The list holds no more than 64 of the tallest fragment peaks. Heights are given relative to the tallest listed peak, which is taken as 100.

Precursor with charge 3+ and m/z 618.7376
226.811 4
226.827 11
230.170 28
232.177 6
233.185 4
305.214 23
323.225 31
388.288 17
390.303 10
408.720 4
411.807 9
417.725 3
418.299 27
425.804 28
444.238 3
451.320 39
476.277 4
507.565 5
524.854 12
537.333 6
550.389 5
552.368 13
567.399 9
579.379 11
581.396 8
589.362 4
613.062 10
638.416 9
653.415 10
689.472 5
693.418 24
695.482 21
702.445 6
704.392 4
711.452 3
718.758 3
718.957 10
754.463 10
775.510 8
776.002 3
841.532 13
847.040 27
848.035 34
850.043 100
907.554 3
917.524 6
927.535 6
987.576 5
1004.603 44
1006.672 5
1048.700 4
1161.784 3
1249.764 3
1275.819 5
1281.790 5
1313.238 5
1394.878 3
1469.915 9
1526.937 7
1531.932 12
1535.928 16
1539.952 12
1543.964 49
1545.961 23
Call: [TMTpro]-LK[TMTpro]PTINQK[TMTpro]
ID confidence: firm
Modified residues: a TMTpro tag on the N-terminus, a TMTpro tag on K2 and a TMTpro tag on K8
Calculated monoisotopic mass: 1853.1920 Da
Precursor mass error: -0.6 ppm
Intensity explained: 33%
Backbone bonds with an ion: 7 of 7
Observed mass: 1853.191 Da
Ion assignments:
ion	m/z
y6	1004.60
y1	451.32
b2++	425.80
b1	418.30
y3	693.42
tag ion	305.21
b4++	524.85
y2	579.38
precursor-NH3+++	613.06
a1	390.30
y7++	718.96
b6++	638.42
b5++	581.40
b7++	702.45
y6-NH3	987.58
b6	1275.82
b4	1048.70
y5	907.55
b5	1161.78

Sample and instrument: Proteins were digested with trypsin. Analysis was carried out on Orbitrap Fusion Lumos.